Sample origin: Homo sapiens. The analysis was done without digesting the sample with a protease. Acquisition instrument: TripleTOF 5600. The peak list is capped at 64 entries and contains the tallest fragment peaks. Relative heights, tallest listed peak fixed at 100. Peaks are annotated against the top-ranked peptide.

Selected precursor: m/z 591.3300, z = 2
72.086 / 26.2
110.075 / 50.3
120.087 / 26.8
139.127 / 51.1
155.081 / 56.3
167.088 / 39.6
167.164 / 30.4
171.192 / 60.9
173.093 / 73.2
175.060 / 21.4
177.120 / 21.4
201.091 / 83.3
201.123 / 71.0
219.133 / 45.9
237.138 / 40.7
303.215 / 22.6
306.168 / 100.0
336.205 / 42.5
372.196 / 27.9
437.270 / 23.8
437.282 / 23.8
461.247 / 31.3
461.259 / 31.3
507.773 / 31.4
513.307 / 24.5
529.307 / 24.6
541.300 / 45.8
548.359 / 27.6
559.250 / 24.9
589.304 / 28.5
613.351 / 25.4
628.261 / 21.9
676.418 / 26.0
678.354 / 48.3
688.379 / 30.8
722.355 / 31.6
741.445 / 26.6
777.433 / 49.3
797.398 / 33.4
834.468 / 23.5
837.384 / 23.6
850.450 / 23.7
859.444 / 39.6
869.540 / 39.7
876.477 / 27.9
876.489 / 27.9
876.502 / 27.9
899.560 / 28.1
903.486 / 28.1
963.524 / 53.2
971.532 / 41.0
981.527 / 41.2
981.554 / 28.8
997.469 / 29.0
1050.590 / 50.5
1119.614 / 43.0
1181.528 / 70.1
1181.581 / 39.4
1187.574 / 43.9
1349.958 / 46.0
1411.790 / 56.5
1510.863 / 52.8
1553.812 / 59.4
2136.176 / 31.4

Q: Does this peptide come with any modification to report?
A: None.

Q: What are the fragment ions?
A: 219.133 is y2; 306.168 is y3; 981.554 is y9; 201.091 is b2; 541.300 is b5; 678.354 is b6; 777.433 is b7; 876.489 is b8; 963.524 is b9; 201.123 is y2-H2O; 173.093 is a2; 336.205 is int(VHV)

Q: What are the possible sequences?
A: AEQLVHVVSSL
P(correct): 0.99
Alternative assignments: none found

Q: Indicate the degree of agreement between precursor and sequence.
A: Taking 591.3299 as the calculated m/z, the error equals +0.2 ppm.

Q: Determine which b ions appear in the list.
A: b2, b5, b6, b7, b8 and b9.